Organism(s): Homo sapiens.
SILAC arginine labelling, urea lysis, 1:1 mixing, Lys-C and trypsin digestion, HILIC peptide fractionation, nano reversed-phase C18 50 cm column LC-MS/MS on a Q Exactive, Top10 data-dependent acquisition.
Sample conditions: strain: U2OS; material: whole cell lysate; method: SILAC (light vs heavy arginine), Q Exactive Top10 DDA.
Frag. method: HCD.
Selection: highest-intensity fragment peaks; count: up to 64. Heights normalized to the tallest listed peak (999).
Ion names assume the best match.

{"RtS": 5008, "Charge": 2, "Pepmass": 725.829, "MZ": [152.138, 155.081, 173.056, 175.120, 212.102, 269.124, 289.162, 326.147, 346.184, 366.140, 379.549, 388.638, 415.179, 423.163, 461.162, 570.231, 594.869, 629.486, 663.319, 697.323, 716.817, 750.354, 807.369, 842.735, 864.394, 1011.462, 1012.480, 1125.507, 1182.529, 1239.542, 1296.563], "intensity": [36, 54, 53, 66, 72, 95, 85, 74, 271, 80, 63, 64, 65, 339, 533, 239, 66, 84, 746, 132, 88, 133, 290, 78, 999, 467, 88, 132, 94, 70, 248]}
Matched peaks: 175.120 = y1, 289.162 = y3, 346.184 = y4, 663.319 = y7, 750.354 = y8, 807.369 = y9, 864.394 = y10, 1011.462 = y11, 1125.507 = y12, 1182.529 = y13, 1239.542 = y14, 1296.563 = y15, 697.323 = y16++, 155.081 = b2, 212.102 = b3, 269.124 = b4, 326.147 = b5, 423.163 = b6-NH3, 570.231 = b7-NH3, 716.817 = p-H2O++
Ranking:
#1 GPGGGNFGGSPGYGGGR	firm, 99%
Mods: none
Explained intensity: 79%
Cleavages seen: 13 of 16
From protein: Heterogeneous nuclear ribonucleoproteins A2/B1 (HNRNPA2B1, P22626)
Organism: Homo sapiens